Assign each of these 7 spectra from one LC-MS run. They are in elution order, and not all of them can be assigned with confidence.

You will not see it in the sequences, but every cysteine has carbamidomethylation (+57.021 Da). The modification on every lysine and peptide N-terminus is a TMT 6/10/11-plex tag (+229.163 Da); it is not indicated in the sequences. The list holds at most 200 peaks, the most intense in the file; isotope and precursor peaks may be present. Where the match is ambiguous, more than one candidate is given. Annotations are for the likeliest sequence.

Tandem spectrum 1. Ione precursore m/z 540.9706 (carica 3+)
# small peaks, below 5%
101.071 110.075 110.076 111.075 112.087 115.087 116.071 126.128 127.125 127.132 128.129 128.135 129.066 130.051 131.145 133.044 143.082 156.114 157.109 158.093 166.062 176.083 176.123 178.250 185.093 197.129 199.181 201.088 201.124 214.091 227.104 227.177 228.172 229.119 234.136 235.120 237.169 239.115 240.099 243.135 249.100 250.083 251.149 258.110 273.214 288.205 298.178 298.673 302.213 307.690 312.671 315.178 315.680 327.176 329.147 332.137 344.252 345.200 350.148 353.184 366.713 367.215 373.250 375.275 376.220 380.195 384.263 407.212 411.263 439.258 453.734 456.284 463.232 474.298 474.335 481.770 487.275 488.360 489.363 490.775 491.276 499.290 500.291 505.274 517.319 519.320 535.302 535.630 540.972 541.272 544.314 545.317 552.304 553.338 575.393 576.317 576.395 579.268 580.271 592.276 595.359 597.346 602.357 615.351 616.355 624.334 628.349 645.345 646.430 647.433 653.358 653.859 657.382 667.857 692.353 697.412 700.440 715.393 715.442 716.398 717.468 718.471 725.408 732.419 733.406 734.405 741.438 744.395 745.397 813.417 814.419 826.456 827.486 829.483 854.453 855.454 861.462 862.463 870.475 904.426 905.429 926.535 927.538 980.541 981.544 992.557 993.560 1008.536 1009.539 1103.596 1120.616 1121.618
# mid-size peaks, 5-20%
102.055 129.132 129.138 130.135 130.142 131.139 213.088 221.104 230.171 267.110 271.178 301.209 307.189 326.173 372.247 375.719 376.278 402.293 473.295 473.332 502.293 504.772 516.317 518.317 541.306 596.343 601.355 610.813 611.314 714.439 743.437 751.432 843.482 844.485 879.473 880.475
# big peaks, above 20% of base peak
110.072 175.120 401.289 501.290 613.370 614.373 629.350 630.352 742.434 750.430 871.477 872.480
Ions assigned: 175.120 (y1 +R), 288.205 (y2 +L), 401.289 (y3 +I), 516.317 (y4 +D), 613.370 (y5 +P), 307.189 (y5^2+), 750.430 (y6 +H), 375.719 (y6^2+), 879.473 (y7 +E), 992.557 (y8 +L), 1120.616 (y9 +Q), 301.209 (b1 +A), 372.247 (b2 +A), 501.290 (b3 +E), 629.350 (b4 +Q), 742.434 (b5 +L), 871.477 (b6 +E), 1008.536 (b7 +H), 504.772 (b7^2+), 610.813 (b9^2+ +PD), 157.109 (y1-18), 158.093 (y1-17), 271.178 (y2-17), 384.263 (y3-17), 499.290 (y4-17), 595.359 (y5-18), 596.343 (y5-17), 298.673 (y5-17^2+), 732.419 (y6-18), 733.406 (y6-17), 366.713 (y6-18^2+), 861.462 (y7-18), 1103.596 (y9-17), 552.304 (y9-17^2+), 725.408 (b5-17), 854.453 (b6-17), 273.214 (a1), 344.252 (a2), 473.295 (a3), 601.355 (a4), 714.439 (a5), 843.482 (a6), 980.541 (a7), 540.972 (precursor^3+), 185.093 (PD-28 internal), 199.181 (IL-28 internal), 201.088 (AE internal), 201.124 (DI-28 internal), 213.088 (PD internal), 227.177 (IL internal), 229.119 (DI internal), 235.120 (HP internal), 239.115 (EH-28 internal), 240.099 (EQ-18 internal), 243.135 (LE internal), 249.100 (EH-18 internal), 258.110 (EQ internal), 267.110 (EH internal), 326.173 (PDI internal), 329.147 (AEQ internal), 350.148 (HPD internal), 380.195 (LEH internal), 439.258 (PDIL internal), 463.232 (HPDI internal), 101.071 (immonium Q), 102.055 (immonium E), 110.072 (immonium H), 112.087 (immonium R-17), 230.171 (intact tag), 126.128 (reporter), 127.125 (reporter), 127.132 (reporter), 128.129 (reporter), 128.135 (reporter), 129.132 (reporter), 129.138 (reporter), 130.135 (reporter), 130.142 (reporter), 131.139 (reporter), 131.145 (reporter), 111.075 (immonium H M+1), 176.123 (y1 M+1), 214.091 (PD internal M+1), 302.213 (b1 M+1), 307.690 (y5^2+ M+1), 327.176 (PDI internal M+1), 367.215 (y6-18^2+ M+1), 373.250 (b2 M+1), 376.220 (y6^2+ M+1), 402.293 (y3 M+1), 474.298 (a3 M+1), 500.291 (y4-17 M+1), 502.293 (b3 M+1), 505.274 (b7^2+ M+1), 517.319 (y4 M+1), 597.346 (y5-17 M+1), 602.357 (a4 M+1), 611.314 (b9^2+ M+1), 614.373 (y5 M+1), 630.352 (b4 M+1), 715.442 (a5 M+1), 734.405 (y6-17 M+1), 743.437 (b5 M+1), 751.432 (y6 M+1), 844.485 (a6 M+1), 855.454 (b6-17 M+1), 862.463 (y7-18 M+1), 872.480 (b6 M+1), 880.475 (y7 M+1), 981.544 (a7 M+1), 993.560 (y8 M+1), 1009.539 (b7 M+1), 1121.618 (y9 M+1)
What it could be:
#1 AAEQLEHPDILR - 0.99
Modified residues: only the fixed ones
Elemental formula: C68[13C]4H118N19[15N]O22
Theoretical neutral mass: 1619.8834 Da
Observed mass: 1619.890 Da
Residues the ladder does not order: none
Likely interfering peptide: TVDAECAASLK, charge 3, m/z 541.64; its peaks: 376.278 (y1), 489.363 (y2), 545.317 (b3), 576.395 (y3), 616.355 (b4), 647.433 (y4), 718.471 (y5), 745.397 (b5), 905.429 (b6)

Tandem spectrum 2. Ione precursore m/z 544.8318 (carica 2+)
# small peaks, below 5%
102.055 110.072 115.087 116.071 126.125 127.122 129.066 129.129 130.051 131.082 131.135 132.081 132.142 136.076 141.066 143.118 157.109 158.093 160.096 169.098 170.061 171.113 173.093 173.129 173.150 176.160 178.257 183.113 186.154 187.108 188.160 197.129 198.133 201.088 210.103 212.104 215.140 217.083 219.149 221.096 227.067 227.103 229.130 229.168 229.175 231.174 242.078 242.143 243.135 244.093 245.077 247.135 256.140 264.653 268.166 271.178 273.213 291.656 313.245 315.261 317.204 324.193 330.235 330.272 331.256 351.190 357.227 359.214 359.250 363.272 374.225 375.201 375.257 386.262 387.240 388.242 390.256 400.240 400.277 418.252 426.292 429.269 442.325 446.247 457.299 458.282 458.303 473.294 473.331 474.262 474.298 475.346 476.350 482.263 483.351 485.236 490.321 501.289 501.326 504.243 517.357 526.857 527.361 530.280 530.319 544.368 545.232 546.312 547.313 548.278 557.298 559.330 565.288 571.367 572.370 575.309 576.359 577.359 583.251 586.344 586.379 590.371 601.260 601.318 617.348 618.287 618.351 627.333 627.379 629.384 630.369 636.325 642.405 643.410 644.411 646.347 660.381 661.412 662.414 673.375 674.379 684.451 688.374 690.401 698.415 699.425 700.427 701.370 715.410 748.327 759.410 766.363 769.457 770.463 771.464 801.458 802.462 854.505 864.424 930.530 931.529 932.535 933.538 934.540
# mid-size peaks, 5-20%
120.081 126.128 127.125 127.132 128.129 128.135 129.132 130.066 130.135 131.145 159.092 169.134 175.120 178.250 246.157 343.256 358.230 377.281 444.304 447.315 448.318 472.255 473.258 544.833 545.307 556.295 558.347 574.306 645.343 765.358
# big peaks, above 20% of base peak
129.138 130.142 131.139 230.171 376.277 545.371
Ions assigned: 175.120 (y1 +R), 643.410 (y5), 317.204 (b1 +S), 446.247 (b2 +E), 559.330 (b3 +L), 688.374 (b4 +E), 801.458 (b5 +L), 157.109 (y1-18), 158.093 (y1-17), 271.178 (y2-17), 418.252 (a2), 660.381 (a4), 544.833 (precursor^2+), 102.055 (immonium E), 230.171 (intact tag), 126.125 (reporter), 126.128 (reporter), 127.122 (reporter), 127.125 (reporter), 127.132 (reporter), 128.129 (reporter), 128.135 (reporter), 129.129 (reporter), 129.132 (reporter), 129.138 (reporter), 130.135 (reporter), 130.142 (reporter), 131.135 (reporter), 131.139 (reporter), 131.145 (reporter), 132.142 (reporter M+1), 231.174 (intact tag M+1), 644.411 (y5 M+1), 802.462 (b5 M+1)
What it could be:
#1 SELELLR - 0.75
Observed mass: 1087.649 Da

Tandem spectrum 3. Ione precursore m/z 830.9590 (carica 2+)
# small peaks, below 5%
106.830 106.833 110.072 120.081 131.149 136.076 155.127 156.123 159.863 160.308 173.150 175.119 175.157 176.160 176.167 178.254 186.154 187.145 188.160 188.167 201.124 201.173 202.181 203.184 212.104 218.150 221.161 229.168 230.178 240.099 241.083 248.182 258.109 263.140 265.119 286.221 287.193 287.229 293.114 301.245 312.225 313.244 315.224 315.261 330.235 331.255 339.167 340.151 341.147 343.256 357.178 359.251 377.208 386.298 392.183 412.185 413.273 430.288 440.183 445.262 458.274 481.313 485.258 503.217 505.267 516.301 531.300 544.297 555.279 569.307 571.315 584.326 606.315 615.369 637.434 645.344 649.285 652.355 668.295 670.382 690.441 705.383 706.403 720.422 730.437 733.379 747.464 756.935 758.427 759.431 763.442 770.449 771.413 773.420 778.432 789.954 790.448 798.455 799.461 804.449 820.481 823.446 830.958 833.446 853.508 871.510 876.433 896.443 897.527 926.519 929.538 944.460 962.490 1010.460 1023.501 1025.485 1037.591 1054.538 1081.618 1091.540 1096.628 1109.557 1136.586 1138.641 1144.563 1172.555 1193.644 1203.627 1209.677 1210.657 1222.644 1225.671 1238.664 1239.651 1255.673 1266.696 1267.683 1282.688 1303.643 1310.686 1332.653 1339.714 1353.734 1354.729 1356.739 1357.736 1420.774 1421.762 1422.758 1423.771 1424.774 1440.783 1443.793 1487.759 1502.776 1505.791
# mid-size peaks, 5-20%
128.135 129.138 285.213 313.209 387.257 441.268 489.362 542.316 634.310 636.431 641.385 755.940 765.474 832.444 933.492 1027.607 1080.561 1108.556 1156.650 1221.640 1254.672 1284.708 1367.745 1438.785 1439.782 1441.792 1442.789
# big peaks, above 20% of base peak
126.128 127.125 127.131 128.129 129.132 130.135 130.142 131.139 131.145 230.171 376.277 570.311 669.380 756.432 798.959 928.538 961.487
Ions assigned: 376.277 (y1 +K), 489.362 (y2 +L), 636.431 (y3 +F), 765.474 (y4 +E), 928.538 (y5 +Y), 1027.607 (y6 +V), 1156.650 (y7 +E), 1284.708 (y8 +Q), 377.208 (b1 +M(+15.99)), 505.267 (b2 +Q), 634.310 (b3 +E), 733.379 (b4 +V), 896.443 (b5 +Y), 1025.485 (b6 +E), 1172.555 (b7 +F), 359.251 (y1-17), 747.464 (y4-18), 1138.641 (y7-18), 570.311 (y7-17^2+), 1266.696 (y8-18), 1267.683 (y8-17), 441.268 (b2-64), 669.380 (b4-64), 832.444 (b5-64), 961.487 (b6-64), 1108.556 (b7-64), 1221.640 (b8-64), 606.315 (a3), 705.383 (a4), 1144.563 (a7), 798.959 (precursor-64^2+), 830.958 (precursor^2+), 339.167 (QEV-18 internal), 357.178 (QEV internal), 392.183 (EVY internal), 440.183 (YEF internal), 120.081 (immonium F), 136.076 (immonium Y), 230.171 (intact tag), 126.128 (reporter), 127.125 (reporter), 127.131 (reporter), 128.129 (reporter), 128.135 (reporter), 129.132 (reporter), 129.138 (reporter), 130.135 (reporter), 130.142 (reporter), 131.139 (reporter), 131.145 (reporter), 131.149 (reporter), 637.434 (y3 M+1), 670.382 (b4-64 M+1), 799.461 (precursor-64^2+ M+1), 833.446 (b5-64 M+1), 929.538 (y5 M+1), 962.490 (b6-64 M+1), 1109.557 (b7-64 M+1), 1222.644 (b8-64 M+1)
What it could be:
#1 M(+15.99)QEVYEFLK - 0.99
Modified residues: oxidation on M1
Elemental formula: C71[13C]8H123N13[15N]2O21S
Theoretical neutral mass: 1659.8948 Da
Observed mass: 1659.903 Da
Residues the ladder does not order: none

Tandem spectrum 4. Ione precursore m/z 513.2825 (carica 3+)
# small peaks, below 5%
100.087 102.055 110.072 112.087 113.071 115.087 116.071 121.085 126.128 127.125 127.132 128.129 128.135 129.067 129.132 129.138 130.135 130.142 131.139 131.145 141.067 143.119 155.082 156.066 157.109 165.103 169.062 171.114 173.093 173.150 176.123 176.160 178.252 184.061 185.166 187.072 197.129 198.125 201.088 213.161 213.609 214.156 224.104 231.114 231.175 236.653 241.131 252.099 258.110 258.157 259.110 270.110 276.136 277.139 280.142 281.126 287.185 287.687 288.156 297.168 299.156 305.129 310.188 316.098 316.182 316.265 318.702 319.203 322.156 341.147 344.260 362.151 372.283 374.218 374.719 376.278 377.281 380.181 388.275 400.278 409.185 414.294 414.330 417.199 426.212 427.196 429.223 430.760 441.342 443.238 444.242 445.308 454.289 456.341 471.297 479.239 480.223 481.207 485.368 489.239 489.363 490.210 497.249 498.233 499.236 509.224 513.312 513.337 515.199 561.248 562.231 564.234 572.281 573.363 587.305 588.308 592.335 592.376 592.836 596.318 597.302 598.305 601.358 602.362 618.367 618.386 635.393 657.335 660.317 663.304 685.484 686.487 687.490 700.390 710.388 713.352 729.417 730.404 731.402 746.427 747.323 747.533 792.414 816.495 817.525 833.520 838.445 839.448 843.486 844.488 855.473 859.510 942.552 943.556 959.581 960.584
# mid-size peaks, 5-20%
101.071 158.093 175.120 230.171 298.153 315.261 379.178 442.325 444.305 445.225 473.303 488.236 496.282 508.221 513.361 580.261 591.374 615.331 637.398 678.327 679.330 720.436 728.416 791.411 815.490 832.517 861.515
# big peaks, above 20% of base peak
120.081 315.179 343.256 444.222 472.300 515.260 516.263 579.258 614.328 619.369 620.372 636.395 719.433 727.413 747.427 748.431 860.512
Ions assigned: 175.120 (y1 +R), 322.156 (y2 +M(+15.99)), 379.178 (y3 +G), 508.221 (y4 +E), 579.258 (y5 +A), 678.327 (y6 +V), 791.411 (y7 +L), 343.256 (b1 +L), 472.300 (b2 +E), 619.369 (b3 +F), 747.427 (b4 +Q), 860.512 (b5 +L), 959.581 (b6 +V), 157.109 (y1-18), 158.093 (y1-17), 258.157 (y2-64), 305.129 (y2-17), 315.179 (y3-64), 362.151 (y3-17), 444.222 (y4-64), 490.210 (y4-18), 515.260 (y5-64), 561.248 (y5-18), 562.231 (y5-17), 281.126 (y5-18^2+), 614.328 (y6-64), 660.317 (y6-18), 727.413 (y7-64), 855.473 (y8-64), 454.289 (b2-18), 601.358 (b3-18), 730.404 (b4-17), 843.486 (b5-17), 942.552 (b6-17), 315.261 (a1), 444.305 (a2), 591.374 (a3), 719.433 (a4), 832.517 (a5), 143.119 (VA-28 internal), 169.062 (EG-18 internal), 171.114 (VA internal), 173.093 (AE-28 internal), 185.166 (LV-28 internal), 187.072 (EG internal), 201.088 (AE internal), 213.161 (LV internal), 258.110 (AEG internal), 276.136 (FQ internal), 101.071 (immonium Q), 102.055 (immonium E), 112.087 (immonium R-17), 120.081 (immonium F), 230.171 (intact tag), 126.128 (reporter), 127.125 (reporter), 127.132 (reporter), 128.129 (reporter), 128.135 (reporter), 129.132 (reporter), 129.138 (reporter), 130.135 (reporter), 130.142 (reporter), 131.139 (reporter), 131.145 (reporter), 121.085 (immonium F M+1), 176.123 (y1 M+1), 231.175 (intact tag M+1), 259.110 (AEG internal M+1), 277.139 (FQ internal M+1), 316.182 (y3-64 M+1), 316.265 (a1 M+1), 344.260 (b1 M+1), 380.181 (y3 M+1), 445.225 (y4-64 M+1), 445.308 (a2 M+1), 473.303 (b2 M+1), 509.224 (y4 M+1), 516.263 (y5-64 M+1), 580.261 (y5 M+1), 592.376 (a3 M+1), 602.362 (b3-18 M+1), 615.331 (y6-64 M+1), 620.372 (b3 M+1), 679.330 (y6 M+1), 720.436 (a4 M+1), 728.416 (y7-64 M+1), 729.417 (y7-64 M+2), 731.402 (b4-17 M+1), 748.431 (b4 M+1), 792.414 (y7 M+1), 833.520 (a5 M+1), 844.488 (b5-17 M+1), 861.515 (b5 M+1), 943.556 (b6-17 M+1), 960.584 (b6 M+1)
What it could be:
#1 LEFQLVAEGM(+15.99)R - 0.99
Modified residues: oxidation on M10
Elemental formula: C65[13C]4H113N16[15N]O20S
Theoretical neutral mass: 1536.8173 Da
Observed mass: 1536.826 Da
Residues the ladder does not order: none

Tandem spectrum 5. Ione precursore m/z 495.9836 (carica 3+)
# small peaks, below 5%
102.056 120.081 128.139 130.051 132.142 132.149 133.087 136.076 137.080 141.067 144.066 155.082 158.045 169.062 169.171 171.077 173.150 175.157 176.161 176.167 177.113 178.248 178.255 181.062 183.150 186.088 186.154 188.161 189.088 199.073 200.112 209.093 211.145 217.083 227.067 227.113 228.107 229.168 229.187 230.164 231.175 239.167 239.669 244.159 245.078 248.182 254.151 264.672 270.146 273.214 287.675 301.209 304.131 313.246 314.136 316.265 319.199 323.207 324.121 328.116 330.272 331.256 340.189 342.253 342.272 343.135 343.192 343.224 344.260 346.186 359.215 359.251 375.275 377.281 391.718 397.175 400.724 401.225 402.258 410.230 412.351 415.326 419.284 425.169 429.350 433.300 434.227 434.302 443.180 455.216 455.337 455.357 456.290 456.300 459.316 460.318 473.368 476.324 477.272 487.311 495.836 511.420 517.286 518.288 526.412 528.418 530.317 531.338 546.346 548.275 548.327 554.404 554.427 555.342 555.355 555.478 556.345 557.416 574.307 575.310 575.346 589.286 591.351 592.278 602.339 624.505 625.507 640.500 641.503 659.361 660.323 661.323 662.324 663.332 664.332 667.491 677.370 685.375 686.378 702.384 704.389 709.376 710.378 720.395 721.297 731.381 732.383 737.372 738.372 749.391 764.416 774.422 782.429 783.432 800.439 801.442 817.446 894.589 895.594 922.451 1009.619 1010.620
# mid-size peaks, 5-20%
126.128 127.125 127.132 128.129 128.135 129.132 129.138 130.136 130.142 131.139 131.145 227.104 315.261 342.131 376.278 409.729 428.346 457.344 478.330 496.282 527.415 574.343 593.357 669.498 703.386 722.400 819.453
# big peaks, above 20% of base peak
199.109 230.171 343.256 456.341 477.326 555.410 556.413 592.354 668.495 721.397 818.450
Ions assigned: 376.278 (y1 +K), 477.326 (y2 +T), 239.167 (y2^2+), 592.354 (y3 +D), 721.397 (y4 +E), 818.450 (y5 +P), 409.729 (y5^2+), 343.256 (b1 +L), 456.341 (b2 +L), 555.410 (b3 +V), 668.495 (b4 +L), 894.589 (b6 +PE), 1009.619 (b7 +D), 359.251 (y1-17), 459.316 (y2-18), 230.164 (y2-18^2+), 574.343 (y3-18), 287.675 (y3-18^2+), 703.386 (y4-18), 800.439 (y5-18), 400.724 (y5-18^2+), 315.261 (a1), 428.346 (a2), 527.415 (a3), 640.500 (a4), 183.150 (LP-28 internal), 189.088 (DT-28 internal), 199.073 (DT-18 internal), 199.109 (PE-28 internal), 209.093 (PE-18 internal), 211.145 (LP internal), 217.083 (DT internal), 227.067 (ED-18 internal), 227.104 (PE internal), 245.078 (ED internal), 324.121 (PED-18 internal), 340.189 (LPE internal), 342.131 (PED internal), 443.180 (PEDT internal), 455.216 (LPED internal), 102.056 (immonium E), 230.171 (intact tag), 126.128 (reporter), 127.125 (reporter), 127.132 (reporter), 128.129 (reporter), 128.135 (reporter), 128.139 (reporter), 129.132 (reporter), 129.138 (reporter), 130.136 (reporter), 130.142 (reporter), 131.139 (reporter), 131.145 (reporter), 132.142 (reporter M+1), 132.149 (reporter M+1), 200.112 (PE-28 internal M+1), 228.107 (PE internal M+1), 231.175 (intact tag M+1), 239.669 (y2^2+ M+1), 316.265 (a1 M+1), 343.135 (PED internal M+1), 344.260 (b1 M+1), 377.281 (y1 M+1), 401.225 (y5-18^2+ M+1), 410.230 (y5^2+ M+1), 429.350 (a2 M+1), 457.344 (b2 M+1), 460.318 (y2-18 M+1), 478.330 (y2 M+1), 528.418 (a3 M+1), 556.413 (b3 M+1), 557.416 (b3 M+2), 575.346 (y3-18 M+1), 593.357 (y3 M+1), 641.503 (a4 M+1), 669.498 (b4 M+1), 704.389 (y4-18 M+1), 722.400 (y4 M+1), 801.442 (y5-18 M+1), 819.453 (y5 M+1), 1010.620 (b7 M+1)
What it could be:
#1 LLVLPEDTK - 0.99
Modified residues: only the fixed ones
Elemental formula: C63[13C]8H122N12[15N]2O19
Theoretical neutral mass: 1484.9220 Da
Observed mass: 1484.929 Da
Residues the ladder does not order: none

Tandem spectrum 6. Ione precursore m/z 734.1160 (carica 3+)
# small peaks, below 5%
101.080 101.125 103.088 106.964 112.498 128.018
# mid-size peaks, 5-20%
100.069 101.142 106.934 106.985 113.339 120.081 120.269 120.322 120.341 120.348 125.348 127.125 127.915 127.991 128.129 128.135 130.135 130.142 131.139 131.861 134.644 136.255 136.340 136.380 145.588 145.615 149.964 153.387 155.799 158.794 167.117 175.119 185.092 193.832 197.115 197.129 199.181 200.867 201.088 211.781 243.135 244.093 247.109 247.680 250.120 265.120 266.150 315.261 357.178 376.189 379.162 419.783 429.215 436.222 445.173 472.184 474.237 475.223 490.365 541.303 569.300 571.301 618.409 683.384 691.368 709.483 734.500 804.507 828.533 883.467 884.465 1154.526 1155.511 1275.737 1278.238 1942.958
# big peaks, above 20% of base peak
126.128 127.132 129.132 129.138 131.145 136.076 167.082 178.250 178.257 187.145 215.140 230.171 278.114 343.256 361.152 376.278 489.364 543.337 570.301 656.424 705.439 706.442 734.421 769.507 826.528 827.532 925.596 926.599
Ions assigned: 376.278 (y1 +K), 489.364 (y2 +L), 618.409 (y3 +E), 705.439 (y4 +S), 804.507 (y5 +V), 1275.737 (y10), 343.256 (b1 +L), 543.337 (b3 +AE), 656.424 (b4 +L), 769.507 (b5 +L), 826.528 (b6 +G), 925.596 (b7 +V), 315.261 (a1), 230.171 (intact tag), 126.128 (reporter), 127.125 (reporter), 127.132 (reporter), 128.129 (reporter), 128.135 (reporter), 129.132 (reporter), 129.138 (reporter), 130.135 (reporter), 130.142 (reporter), 131.139 (reporter), 131.145 (reporter), 490.365 (y2 M+1), 706.442 (y4 M+1), 827.532 (b6 M+1), 828.533 (b6 M+2), 926.599 (b7 M+1)
What it could be:
#1 LAELLGVPSVSTVSELK - 0.99
Modified residues: only the fixed ones
Elemental formula: C94[13C]8H176N20[15N]2O30
Theoretical neutral mass: 2199.3132 Da
Observed mass: 2199.326 Da
Residues the ladder does not order: A2-E3, P8-T12

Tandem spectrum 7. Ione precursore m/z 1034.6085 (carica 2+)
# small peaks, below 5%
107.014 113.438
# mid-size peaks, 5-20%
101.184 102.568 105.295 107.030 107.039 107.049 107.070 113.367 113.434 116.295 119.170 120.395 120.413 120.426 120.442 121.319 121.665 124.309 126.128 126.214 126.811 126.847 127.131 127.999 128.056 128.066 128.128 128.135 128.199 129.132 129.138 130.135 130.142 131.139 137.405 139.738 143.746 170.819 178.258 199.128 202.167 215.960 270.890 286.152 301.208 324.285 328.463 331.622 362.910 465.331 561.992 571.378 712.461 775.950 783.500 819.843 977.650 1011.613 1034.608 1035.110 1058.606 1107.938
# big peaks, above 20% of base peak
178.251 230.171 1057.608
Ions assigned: 1057.608 (y9), 301.208 (b1 +A), 712.461 (b5), 783.500 (b6 +A), 1011.613 (b8 +LD), 286.152 (y2-17), 1034.608 (precursor^2+), 230.171 (intact tag), 126.128 (reporter), 127.131 (reporter), 128.128 (reporter), 128.135 (reporter), 129.132 (reporter), 129.138 (reporter), 130.135 (reporter), 130.142 (reporter), 131.139 (reporter), 1035.110 (precursor^2+ M+1), 1058.606 (y9 M+1)
What it could be:
#1 AQGLLALDSILEIAQQR - 0.90
Modified residues: only the fixed ones
Elemental formula: C88[13C]4H159N24[15N]O28
Theoretical neutral mass: 2067.1891 Da
Observed mass: 2067.202 Da
Residues the ladder does not order: Q2-L5, L7-D8, S9-R17

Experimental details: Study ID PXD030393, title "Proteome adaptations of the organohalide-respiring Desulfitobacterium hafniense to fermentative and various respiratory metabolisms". Derived from Desulfitobacterium hafniense DCB-2. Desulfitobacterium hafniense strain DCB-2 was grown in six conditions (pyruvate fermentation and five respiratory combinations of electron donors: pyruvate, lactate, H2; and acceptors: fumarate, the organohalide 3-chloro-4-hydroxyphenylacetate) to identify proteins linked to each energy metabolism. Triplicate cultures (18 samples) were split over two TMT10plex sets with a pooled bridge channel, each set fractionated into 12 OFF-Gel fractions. The sample: strain: DCB-2; material: cells; extract: OFF-Gel peptide fraction; fraction: 02. The protease used was trypsin. The measurements used Orbitrap Fusion Lumos as the mass spectrometer and HCD for fragmentation.